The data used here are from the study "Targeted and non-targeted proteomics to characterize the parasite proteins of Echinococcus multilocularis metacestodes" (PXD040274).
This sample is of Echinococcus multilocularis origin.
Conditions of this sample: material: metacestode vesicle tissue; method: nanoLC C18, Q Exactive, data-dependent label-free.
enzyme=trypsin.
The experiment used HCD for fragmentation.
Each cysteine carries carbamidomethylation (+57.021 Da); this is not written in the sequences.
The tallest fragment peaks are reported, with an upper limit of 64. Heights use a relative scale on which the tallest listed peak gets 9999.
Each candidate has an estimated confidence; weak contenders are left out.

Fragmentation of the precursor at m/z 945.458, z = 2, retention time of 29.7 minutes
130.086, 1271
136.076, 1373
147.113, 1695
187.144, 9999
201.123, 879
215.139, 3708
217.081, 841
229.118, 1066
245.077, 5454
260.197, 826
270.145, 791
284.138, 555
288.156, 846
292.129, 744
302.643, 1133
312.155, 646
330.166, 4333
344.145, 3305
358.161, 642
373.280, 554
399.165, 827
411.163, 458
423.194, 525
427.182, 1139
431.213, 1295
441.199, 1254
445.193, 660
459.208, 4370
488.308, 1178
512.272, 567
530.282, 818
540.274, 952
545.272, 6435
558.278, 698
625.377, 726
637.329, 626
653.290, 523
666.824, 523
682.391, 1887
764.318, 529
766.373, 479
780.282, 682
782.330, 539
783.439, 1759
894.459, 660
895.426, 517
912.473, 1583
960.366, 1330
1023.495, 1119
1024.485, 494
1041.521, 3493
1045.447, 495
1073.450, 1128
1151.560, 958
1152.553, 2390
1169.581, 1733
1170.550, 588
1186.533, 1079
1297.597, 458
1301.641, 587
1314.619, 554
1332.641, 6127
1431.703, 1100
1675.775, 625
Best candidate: TIDEVYQEETGHDLIK (confidence 99%)
Elemental formula: C82H128N20O31; Theoretical neutral mass: 1888.9054 Da; Intensity explained: 73%; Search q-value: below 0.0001; From protein: Annexin (EmuJ_000243600, A0A087W1V1); Precursor neutral mass: 1888.901 Da; Residues the ladder does not order: T1-I2, G11-H12
Fragment annotation:
130.09 y1-NH3
136.08 immonium Y
147.11 y1
187.14 a2
201.12 int ID-CO
215.14 b2
217.08 int DE-CO
229.12 int ID
245.08 int DE
260.20 y2
292.13 int YQ
312.16 b3-H2O
330.17 b3
344.15 int DEV
358.16 int IDE
373.28 y3
411.16 int TGHD
431.21 a4
441.20 b4-H2O
459.21 b4
488.31 y4
530.28 a5
558.28 b5
666.82 y11(2+)
682.39 y6
783.44 y7
894.46 y8-H2O
912.47 y8
1024.49 y9-NH3
1041.52 y9
1151.56 y10-H2O
1152.55 y10-NH3
1169.58 y10
1332.64 y11
1431.70 y12
1675.78 y14